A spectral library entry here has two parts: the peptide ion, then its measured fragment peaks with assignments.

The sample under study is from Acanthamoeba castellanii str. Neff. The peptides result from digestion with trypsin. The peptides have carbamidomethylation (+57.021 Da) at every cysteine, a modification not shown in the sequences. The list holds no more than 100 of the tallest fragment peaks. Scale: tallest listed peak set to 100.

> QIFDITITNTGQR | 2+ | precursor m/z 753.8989
101.07 ... 4 = a1
120.08 ... 32 = imm. F
129.07 ... 14
141.07 ... 1
158.09 ... 1 = y1-NH3
169.13 ... 8
175.12 ... 11 = y1
187.14 ... 1 = int IT-CO
196.14 ... 38
197.13 ... 29 = int IT-H2O
201.12 ... 3
214.15 ... 60 = a2
215.14 ... 2 = int IT
216.10 ... 2 = int TN
224.14 ... 18 = b2-H2O
225.12 ... 4 = b2-NH3
235.11 ... 2 = int FD-CO
242.15 ... 13 = b2
263.10 ... 32 = int FD
269.12 ... 1
286.15 ... 1 = y2-NH3
312.16 ... 3 = int DIT-H2O
325.19 ... 1
325.61 ... 1
326.14 ... 2
330.17 ... 1 = int DIT
360.20 ... 6 = y3
371.21 ... 6 = b3-H2O
372.19 ... 6 = b3-NH3
376.19 ... 4 = int IFD
389.22 ... 2 = b3
433.19 ... 2
441.21 ... 6
444.22 ... 3 = y4-NH3
459.22 ... 7
461.25 ... 5 = y4
477.23 ... 2 = int FDIT
486.24 ... 19 = b4-H2O
487.22 ... 19 = b4-NH3
504.25 ... 5 = b4
541.24 ... 2
558.26 ... 4 = y5-NH3
572.31 ... 2
575.29 ... 11 = y5
599.32 ... 2 = b5-H2O
632.31 ... 2
659.31 ... 5 = y6-NH3
660.30 ... 2
676.34 ... 43 = y6
682.35 ... 1
683.35 ... 1
701.35 ... 3 = b6-NH3
789.42 ... 36 = y7
846.44 ... 7
872.46 ... 2 = y8-H2O
873.43 ... 2 = y8-NH3
890.47 ... 100 = y8
902.63 ... 1
985.55 ... 1 = y9-H2O
986.54 ... 2
1003.55 ... 45 = y9
1118.58 ... 35 = y10
1248.61 ... 2 = y11-NH3
1265.65 ... 70 = y11
1488.77 ... 5
Assignment confidence: 0.99

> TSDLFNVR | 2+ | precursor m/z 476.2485
112.09 ... 3 = imm. R-NH3
113.87 ... 2
115.09 ... 2
116.07 ... 18
120.08 ... 12 = imm. F
128.07 ... 2
133.09 ... 8
136.08 ... 2
142.10 ... 2
143.08 ... 14
145.06 ... 2
149.04 ... 2
157.06 ... 2
158.09 ... 4 = y1-NH3
161.09 ... 39 = a2
167.05 ... 2
171.08 ... 10 = b2-H2O
175.12 ... 26 = y1
182.04 ... 2
186.12 ... 6 = int NV-CO
187.14 ... 2
189.09 ... 20 = b2
201.12 ... 12 = int DL-CO
203.07 ... 2 = int SD
214.12 ... 3 = int NV
225.04 ... 3
229.12 ... 7 = int DL
233.17 ... 2
239.10 ... 3
242.08 ... 3
248.46 ... 2
251.10 ... 4
257.16 ... 7 = y2-NH3
262.12 ... 8 = int FN
274.19 ... 3 = y2
286.10 ... 18 = b3-H2O
304.11 ... 15 = b3
371.21 ... 7 = y3-NH3
375.24 ... 10
388.23 ... 21 = y3
394.23 ... 9
535.30 ... 79 = y4
648.38 ... 81 = y5
763.41 ... 100 = y6
850.44 ... 29 = y7
Assignment confidence: 0.99